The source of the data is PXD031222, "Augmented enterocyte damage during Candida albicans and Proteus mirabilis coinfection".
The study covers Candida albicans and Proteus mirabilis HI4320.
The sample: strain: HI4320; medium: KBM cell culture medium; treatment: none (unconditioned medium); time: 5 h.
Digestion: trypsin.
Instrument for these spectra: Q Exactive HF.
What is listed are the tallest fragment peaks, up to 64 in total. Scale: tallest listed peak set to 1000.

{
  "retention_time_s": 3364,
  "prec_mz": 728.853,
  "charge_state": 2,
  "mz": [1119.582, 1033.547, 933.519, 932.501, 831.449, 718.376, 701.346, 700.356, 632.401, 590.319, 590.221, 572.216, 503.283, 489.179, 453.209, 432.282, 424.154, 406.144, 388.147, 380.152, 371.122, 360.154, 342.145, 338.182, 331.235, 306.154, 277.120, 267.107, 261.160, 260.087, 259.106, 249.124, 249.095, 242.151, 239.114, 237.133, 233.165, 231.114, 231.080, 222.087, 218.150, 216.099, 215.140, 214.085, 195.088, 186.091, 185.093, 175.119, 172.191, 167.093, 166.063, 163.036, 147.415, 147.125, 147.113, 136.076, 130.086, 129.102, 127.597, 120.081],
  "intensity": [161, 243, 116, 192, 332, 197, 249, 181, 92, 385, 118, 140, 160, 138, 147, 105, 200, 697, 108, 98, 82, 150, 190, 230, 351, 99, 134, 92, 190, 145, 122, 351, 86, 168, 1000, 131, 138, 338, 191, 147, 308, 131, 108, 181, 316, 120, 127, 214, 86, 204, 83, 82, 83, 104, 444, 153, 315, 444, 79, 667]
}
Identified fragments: 406.144 = b3-H2O | 120.081 = imm. F | 129.102 = y1-H2O | 147.113 = y1 | 590.319 = y6 | 249.124 = a2 | 331.235 = y3 | 831.449 = y8 | 130.086 = y1-NH3 | 218.150 = y2 | 701.346 = y7-NH3 | 1033.547 = y10 | 424.154 = b3 | 718.376 = y7 | 932.501 = y9 | 700.356 = y7-H2O | 242.151 = LQ internal | 503.283 = y5 | 360.154 = b3-CH4SO | 260.087 = SGD internal | 277.120 = b2 | 216.099 = QS internal | 259.106 = b2-H2O | 388.147 = QSGD internal | 215.140 = TL internal
Putative peptide: EFM[Oxidation]TTLQSGDLAK
Reliability: 99%
Runners-up: n/a
Modified residues: oxidation on M3; Bonds covered: 10 of 12; Measured neutral mass: 1455.691 Da
Probably mixed in: THVDVSDASLTALK [z=2] - 239.114 = b2 | 338.182 = b3 | 432.282 = y4 | 453.209 = b4 | 632.401 = y6